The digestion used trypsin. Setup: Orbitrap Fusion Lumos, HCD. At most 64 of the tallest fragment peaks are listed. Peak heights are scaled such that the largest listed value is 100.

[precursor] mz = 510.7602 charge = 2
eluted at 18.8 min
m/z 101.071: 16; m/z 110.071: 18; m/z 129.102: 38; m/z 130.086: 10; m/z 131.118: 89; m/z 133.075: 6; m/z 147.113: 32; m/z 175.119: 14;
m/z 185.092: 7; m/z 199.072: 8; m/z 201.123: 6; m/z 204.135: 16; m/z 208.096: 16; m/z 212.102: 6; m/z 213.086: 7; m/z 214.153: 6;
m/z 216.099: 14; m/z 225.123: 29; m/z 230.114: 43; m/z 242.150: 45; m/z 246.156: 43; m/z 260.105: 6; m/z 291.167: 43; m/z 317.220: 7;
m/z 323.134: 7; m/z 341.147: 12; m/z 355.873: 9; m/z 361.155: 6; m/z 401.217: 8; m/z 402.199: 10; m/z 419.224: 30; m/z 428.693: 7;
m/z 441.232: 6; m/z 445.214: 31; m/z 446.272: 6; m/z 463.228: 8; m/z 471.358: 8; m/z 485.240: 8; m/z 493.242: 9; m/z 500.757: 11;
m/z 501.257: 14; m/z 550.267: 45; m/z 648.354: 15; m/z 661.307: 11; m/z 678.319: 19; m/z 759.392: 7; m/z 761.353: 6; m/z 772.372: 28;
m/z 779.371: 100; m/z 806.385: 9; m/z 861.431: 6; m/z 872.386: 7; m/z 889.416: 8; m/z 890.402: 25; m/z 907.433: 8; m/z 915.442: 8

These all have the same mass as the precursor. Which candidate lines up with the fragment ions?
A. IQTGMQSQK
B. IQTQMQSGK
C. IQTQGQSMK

B
Number of matched b and y ions: 5 for A, 9 for B and 7 for C.

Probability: 99%
Marked peaks: immonium Q = 101.071; y1-H2O = 129.102; y1-NH3 = 130.086; y1 = 147.113; y2 = 204.135; internal-QT-H2O = 212.102; a2 = 214.153; internal-QS = 216.099; b2-NH3 = 225.123; internal-QT = 230.114; b2 = 242.150; internal-QM = 260.105; y3 = 291.167; internal-TQM = 361.155; y4-H2O = 401.217; y4-NH3 = 402.199; y4 = 419.224; y8-H2O++ = 445.214; y5 = 550.267; y6-NH3 = 661.307; y6 = 678.319; y7-H2O = 761.353; y7 = 779.371; y8-H2O = 889.416; y8-NH3 = 890.402; y8 = 907.433